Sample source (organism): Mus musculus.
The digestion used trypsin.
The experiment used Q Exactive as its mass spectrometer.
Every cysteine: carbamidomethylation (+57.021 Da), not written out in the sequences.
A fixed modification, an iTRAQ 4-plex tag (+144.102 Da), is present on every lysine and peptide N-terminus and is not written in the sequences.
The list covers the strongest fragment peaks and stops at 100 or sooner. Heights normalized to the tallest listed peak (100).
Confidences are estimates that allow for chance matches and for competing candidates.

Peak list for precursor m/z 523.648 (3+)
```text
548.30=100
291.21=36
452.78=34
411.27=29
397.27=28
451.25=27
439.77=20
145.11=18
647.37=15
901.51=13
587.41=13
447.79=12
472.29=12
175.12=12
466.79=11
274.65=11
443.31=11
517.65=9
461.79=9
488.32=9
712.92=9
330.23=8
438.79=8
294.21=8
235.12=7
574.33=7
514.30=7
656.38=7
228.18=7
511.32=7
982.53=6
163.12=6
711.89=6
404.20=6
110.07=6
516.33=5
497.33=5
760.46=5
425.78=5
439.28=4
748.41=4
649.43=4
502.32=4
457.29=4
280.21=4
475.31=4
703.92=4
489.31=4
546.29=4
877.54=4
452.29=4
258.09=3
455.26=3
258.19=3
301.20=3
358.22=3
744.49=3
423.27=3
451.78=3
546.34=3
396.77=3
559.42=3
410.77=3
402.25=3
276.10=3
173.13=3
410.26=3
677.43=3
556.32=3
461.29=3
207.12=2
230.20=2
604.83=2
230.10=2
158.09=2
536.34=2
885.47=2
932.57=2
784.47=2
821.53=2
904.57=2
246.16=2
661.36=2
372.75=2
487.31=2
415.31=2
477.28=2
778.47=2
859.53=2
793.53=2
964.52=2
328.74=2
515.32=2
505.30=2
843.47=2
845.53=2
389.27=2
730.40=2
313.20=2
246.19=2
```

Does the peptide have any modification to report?
Modifications to report: none.

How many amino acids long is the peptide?
The peptide is 10 residues long.

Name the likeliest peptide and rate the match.
IGKPHTVPCK (99%)

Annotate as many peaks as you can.
- 110.07: immonium H
- 145.11: intact tag
- 207.12: int. PH-CO
- 230.10: int. PC-CO
- 230.20: a(1)+
- 235.12: int. PH
- 258.09: int. PC
- 258.19: b(1)+
- 274.65: y(3)++
- 291.21: y(1)+
- 294.21: b(3)++
- 330.23: int. GK
- 411.27: b(5)++
- 451.25: y(2)+
- 452.78: b(6)-H2O++
- 461.79: b(6)++
- 502.32: b(7)-H2O++
- 511.32: b(7)++
- 517.65: p-H2O+++
- 548.30: y(3)+
- 559.42: a(3)+
- 587.41: b(3)+
- 647.37: y(4)+
- 656.38: y(9)++
- 730.40: y(5)-H2O+
- 748.41: y(5)+
- 793.53: a(5)+
- 821.53: b(5)+
- 885.47: y(6)+
- 964.52: y(7)-H2O+
- 982.53: y(7)+

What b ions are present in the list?
b1, b3, b5, b6 and b7.